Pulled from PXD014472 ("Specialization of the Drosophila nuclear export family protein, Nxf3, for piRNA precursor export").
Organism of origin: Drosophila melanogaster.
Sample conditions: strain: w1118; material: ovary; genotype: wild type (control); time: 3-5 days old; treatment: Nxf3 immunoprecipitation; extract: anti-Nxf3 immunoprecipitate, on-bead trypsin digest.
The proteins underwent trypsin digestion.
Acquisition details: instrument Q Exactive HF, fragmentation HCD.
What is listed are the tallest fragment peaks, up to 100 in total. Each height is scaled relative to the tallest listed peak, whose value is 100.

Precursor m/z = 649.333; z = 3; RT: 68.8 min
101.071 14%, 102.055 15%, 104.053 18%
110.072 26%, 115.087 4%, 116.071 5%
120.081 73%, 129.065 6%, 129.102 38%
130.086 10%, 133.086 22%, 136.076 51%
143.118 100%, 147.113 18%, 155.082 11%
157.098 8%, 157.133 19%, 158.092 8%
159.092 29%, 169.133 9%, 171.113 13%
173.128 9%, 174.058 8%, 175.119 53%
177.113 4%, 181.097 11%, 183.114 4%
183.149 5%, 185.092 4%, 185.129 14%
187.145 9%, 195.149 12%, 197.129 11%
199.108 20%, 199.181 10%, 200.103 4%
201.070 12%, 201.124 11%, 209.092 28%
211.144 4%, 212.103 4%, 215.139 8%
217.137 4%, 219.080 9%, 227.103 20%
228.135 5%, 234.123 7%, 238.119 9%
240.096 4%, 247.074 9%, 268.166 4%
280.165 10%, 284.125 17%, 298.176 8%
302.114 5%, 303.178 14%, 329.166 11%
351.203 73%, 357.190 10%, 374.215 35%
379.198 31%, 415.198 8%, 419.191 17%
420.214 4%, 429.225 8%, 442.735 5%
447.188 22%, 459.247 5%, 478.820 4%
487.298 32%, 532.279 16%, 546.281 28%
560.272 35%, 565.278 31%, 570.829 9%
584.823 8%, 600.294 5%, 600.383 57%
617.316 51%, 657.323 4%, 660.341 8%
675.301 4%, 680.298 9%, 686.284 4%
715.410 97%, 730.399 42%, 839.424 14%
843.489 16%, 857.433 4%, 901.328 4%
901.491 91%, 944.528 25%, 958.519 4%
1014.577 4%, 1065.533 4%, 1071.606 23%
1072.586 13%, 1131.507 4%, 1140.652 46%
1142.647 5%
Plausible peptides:
  MDPEGYIPVTLIASFHR [confident]
Theoretical neutral mass: 1944.9768 Da | Backbone bonds with an ion: 9 of 16 | Observed mass: 1944.977 Da | Order not shown by the fragments: M1-D2, P3-I7, P8-V9, F15-H16
Matched peaks: 102.055 imm(E), 104.053 imm(M), 110.072 imm(H), 120.081 imm(F), 136.076 imm(Y), 158.092 y1-NH3, 175.119 y1, 219.080 a2, 247.074 b2, 280.165 internal PVT-H2O, 284.125 internal PEG, 298.176 internal PVT, 357.190 y6-NH3^2+, 447.188 internal PEGY, 459.247 y3, 546.281 y4, 560.272 internal PEGYI, 570.829 y10^2+, 600.294 y5-NH3, 617.316 y5, 657.323 internal PEGYIP, 730.399 y6, 843.489 y7, 944.528 y8, 1140.652 y10